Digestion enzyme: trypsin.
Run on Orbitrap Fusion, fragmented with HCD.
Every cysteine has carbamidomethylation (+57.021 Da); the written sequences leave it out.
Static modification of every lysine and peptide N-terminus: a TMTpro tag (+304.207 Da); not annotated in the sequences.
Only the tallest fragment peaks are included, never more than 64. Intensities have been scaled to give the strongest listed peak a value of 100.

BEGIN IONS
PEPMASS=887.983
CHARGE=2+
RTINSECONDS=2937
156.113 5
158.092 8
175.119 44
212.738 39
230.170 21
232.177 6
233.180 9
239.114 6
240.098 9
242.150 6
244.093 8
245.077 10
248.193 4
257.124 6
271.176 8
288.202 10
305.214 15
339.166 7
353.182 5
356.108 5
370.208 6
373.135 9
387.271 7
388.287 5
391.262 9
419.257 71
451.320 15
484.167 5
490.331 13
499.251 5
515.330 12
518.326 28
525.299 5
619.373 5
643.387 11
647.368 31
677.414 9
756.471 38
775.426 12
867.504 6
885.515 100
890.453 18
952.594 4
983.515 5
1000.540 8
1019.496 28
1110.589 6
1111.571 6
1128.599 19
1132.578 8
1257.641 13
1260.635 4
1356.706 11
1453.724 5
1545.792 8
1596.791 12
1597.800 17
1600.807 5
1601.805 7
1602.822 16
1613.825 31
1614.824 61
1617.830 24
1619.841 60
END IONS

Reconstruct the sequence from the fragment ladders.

The precursor ion at m/z 887.983 carries charge 2+, so its neutral mass is 1773.951 Da.

y ladder from the C-terminus, baseline water + proton = 19.018:
y1 175.119: +156.101 = R
y2 288.202: +113.083 = L/I
y3 387.271: +99.069 = V
y4 515.330: +128.059 = Q
y5 643.387: +128.057 = Q
y6 756.471: +113.084 = L/I
y7 885.515: +129.044 = E
y8 1000.540: +115.025 = D
y9 1128.599: +128.059 = Q
y10 1257.641: +129.042 = E
y11 1356.706: +99.065 = V
From the last y ion to the intact peptide (MH+): 418.25 = N with the terminal +304.21

b ladder, read from the N-terminal end, beginning with a proton (1.007):
b1 419.257: +418.250 = N with the terminal +304.21
b2 518.326: +99.069 = V
b3 647.368: +129.042 = E
b4 775.426: +128.058 = Q
b5 890.453: +115.027 = D
b6 1019.496: +129.043 = E
b7 1132.578: +113.082 = L/I
b8 1260.635: +128.057 = Q

Calculated mass 1773.955 Da; matched peptide NVEQDELQQVIR. Caveat: nothing in these steps tells L from I.

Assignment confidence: secure
Assigned peaks: 175.12: y1 | 288.20: y2 | 387.27: y3 | 515.33: y4 | 643.39: y5 | 756.47: y6 | 885.52: y7 | 1000.54: y8 | 1128.60: y9 | 1257.64: y10 | 1356.71: y11 | 419.26: b1 | 518.33: b2 | 647.37: b3 | 775.43: b4 | 890.45: b5 | 1019.50: b6 | 1132.58: b7 | 1260.64: b8 | 158.09: y1-NH3 | 271.18: y2-NH3 | 867.50: y7-H2O | 983.52: y8-NH3 | 1110.59: y9-H2O | 1111.57: y9-NH3 | 391.26: a1 | 490.33: a2 | 619.37: a3 | 242.15: internal LQ | 244.09: internal QD | 245.08: internal DE | 257.12: internal QQ | 370.21: internal LQQ | 373.14: internal EQD | 499.25: internal ELQQ | 305.21: cleaved tag